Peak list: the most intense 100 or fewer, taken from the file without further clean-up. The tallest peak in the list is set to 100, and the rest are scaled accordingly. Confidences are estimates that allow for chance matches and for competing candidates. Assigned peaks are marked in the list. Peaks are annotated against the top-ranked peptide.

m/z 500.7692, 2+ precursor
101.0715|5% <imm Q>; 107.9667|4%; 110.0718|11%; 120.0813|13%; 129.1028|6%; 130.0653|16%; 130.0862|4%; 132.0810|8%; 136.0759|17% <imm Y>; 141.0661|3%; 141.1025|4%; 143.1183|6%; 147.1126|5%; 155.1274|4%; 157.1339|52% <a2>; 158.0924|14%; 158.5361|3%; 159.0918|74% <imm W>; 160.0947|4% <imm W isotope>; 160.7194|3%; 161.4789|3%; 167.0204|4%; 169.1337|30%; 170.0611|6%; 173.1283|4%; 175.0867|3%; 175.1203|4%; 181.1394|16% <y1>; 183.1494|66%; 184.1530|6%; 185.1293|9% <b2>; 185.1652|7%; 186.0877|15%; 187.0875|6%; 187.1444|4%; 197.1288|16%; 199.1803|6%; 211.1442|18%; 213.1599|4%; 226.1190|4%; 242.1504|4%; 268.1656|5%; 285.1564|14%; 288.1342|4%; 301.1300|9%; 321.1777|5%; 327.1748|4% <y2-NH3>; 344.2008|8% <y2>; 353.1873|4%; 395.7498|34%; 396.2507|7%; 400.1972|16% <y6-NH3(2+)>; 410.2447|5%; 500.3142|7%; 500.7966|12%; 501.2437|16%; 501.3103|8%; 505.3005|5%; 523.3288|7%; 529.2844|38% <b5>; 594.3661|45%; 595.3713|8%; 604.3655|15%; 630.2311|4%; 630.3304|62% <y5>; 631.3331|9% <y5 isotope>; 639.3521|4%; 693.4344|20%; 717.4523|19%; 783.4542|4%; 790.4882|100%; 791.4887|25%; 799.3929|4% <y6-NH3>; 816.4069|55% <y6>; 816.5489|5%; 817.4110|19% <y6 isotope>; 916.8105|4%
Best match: ALWTGQYR(+6) - near certain, 99%
Molecular formula: C40[13C]6H67N13O12 | Theoretical neutral mass: 999.5233 Da | Precursor mass error: +0.5 ppm | Share of listed intensity explained: 36% | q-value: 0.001 | Protein match: Ubiquitin carboxyl-terminal hydrolase 8 (USP8, P40818) | Taxon: Homo sapiens | Observed mass: 999.524 Da | Order not shown by the fragments: A1-L2, T4-G5

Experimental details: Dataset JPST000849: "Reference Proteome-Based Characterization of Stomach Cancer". Material from Homo sapiens was analysed. Recorded for this sample: strain: SNU-1; material: cells; health: stomach cancer; fraction: fraction 7. Proteins were proteolysed with trypsin. Fragmentation was carried out by HCD, with Q Exactive as the instrument.